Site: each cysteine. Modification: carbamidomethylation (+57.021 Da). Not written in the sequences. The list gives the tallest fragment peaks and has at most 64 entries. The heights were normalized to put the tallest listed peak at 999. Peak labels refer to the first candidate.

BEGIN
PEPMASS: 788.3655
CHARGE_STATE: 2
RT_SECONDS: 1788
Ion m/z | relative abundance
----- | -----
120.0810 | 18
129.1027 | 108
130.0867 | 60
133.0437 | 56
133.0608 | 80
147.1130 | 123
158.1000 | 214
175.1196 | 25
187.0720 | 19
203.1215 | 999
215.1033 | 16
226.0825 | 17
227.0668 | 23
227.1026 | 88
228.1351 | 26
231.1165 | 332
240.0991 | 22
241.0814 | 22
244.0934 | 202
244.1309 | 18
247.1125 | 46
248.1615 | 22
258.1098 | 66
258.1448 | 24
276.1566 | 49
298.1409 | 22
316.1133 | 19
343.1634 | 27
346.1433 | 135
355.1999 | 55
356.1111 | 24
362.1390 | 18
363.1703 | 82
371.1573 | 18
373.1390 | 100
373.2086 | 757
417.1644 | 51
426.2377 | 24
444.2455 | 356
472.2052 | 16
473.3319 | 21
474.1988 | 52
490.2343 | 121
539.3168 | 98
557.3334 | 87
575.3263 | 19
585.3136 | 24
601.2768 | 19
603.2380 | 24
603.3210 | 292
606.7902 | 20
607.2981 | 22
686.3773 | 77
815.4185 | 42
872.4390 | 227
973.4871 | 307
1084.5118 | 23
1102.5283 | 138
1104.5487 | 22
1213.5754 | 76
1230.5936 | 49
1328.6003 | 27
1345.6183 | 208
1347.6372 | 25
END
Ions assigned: y1 147.1130, y2 276.1566, y3 373.2086, y4 444.2455, y5 557.3334, y6 686.3773, y7 815.4185, y8 872.4390, y9 973.4871, y10 1102.5283, y11 1230.5936, y12 1345.6183, b2 231.1165, b3 346.1433, b4 474.1988, b5 603.2380, y1-H2O 129.1027, y1-NH3 130.0867, y2-H2O 258.1448, y3-H2O 355.1999, y4-H2O 426.2377, y5-H2O 539.3168, y10-H2O 1084.5118, y11-NH3 1213.5754, y11-H2O^2 606.7902, y12-NH3 1328.6003, a2 203.1215, internal GE 187.0720, internal VD 215.1033, internal PE 227.1026, internal QE-H2O 240.0991, internal DQ 244.0934, internal QE 258.1098, internal APE 298.1409, internal GEE 316.1133, internal VDQ 343.1634, internal DQE 373.1390, internal ETGE 417.1644, internal VDQE 472.2052
Possible sequences:
1) MVDQETGEEIAPEK [99%]
Modifications: none; Chemical formula: C65H106N16O27S; Calculated monoisotopic mass: 1574.7134 Da; Intensity explained: 80%; Protein's organism: Paracoccus denitrificans

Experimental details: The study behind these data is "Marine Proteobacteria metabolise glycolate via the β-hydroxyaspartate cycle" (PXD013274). The sample was sourced from Paracoccus denitrificans PD1222. Conditions of this sample: strain: PD1222; material: cells; time: mid-exponential phase; extract: SDS lysate, tryptic peptides (SP3). Protease: trypsin. Spectrometer: Q Exactive.